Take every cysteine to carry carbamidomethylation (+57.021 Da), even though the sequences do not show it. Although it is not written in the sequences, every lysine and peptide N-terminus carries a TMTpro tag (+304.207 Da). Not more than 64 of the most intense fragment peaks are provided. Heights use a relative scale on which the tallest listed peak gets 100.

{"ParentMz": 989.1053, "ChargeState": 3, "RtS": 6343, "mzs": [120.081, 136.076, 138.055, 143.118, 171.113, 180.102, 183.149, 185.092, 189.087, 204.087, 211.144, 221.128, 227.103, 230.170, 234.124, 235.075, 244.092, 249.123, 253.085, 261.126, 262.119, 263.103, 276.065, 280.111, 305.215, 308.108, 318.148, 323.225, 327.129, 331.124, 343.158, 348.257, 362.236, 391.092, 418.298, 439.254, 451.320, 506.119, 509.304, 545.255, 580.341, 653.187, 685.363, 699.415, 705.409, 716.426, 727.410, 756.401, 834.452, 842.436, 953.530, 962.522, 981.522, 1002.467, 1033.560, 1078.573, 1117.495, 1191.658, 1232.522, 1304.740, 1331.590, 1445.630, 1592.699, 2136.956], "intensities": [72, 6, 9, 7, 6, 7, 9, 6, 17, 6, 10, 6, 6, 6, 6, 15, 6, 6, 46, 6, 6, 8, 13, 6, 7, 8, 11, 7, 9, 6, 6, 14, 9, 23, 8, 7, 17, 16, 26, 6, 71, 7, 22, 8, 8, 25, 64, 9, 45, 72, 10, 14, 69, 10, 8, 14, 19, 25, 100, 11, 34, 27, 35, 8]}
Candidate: GFAFDCDDVNFTTDNLCFVGLM[Oxidation]S [99%]
Error: -0.0 ppm | Matched intensity: 66% | Bonds covered: 13 of 22 | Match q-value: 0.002 | Protein's organism: Rattus norvegicus | Measured neutral mass: 2964.294 Da | Specificity: one end was not made by the enzyme | Stretches of unproven order: T12-L16, C17-L21, M22-S23
Explained peaks:
* 120.081 = imm F
* 143.118 = internal GL-CO
* 171.113 = internal GL
* 189.087 = y2-CH4SO
* 221.128 = internal FT-CO
* 234.124 = internal NF-CO
* 235.075 = y2-H2O
* 249.123 = internal FT
* 253.085 = y2
* 261.126 = internal LM[Oxidation]
* 262.119 = internal NF
* 263.103 = internal FD
* 276.065 = internal DC
* 280.111 = internal CF-CO
* 305.215 = intact tag
* 308.108 = internal CF
* 318.148 = internal GLM[Oxidation]
* 331.124 = internal TDN
* 343.158 = internal DNL
* 362.236 = b1
* 391.092 = internal DCD
* 506.119 = internal DCDD
* 509.304 = b2
* 580.341 = b3
* 699.415 = a4
* 727.410 = b4
* 842.436 = b5
* 1002.467 = b6
* 1117.495 = b7
* 1232.522 = b8
* 1331.590 = b9
* 1445.630 = b10
* 1592.699 = b11
* 2136.956 = b16

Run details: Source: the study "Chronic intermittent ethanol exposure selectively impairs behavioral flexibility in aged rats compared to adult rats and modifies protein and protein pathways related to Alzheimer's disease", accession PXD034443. The biological material was derived from Rattus norvegicus. Sample details: material: hippocampus; time: aged (70 weeks old at start); tmt mix: ethanol gavage and water gavage rats; fraction: 22. Cleaved with trypsin. Acquisition instrument: Q Exactive HF.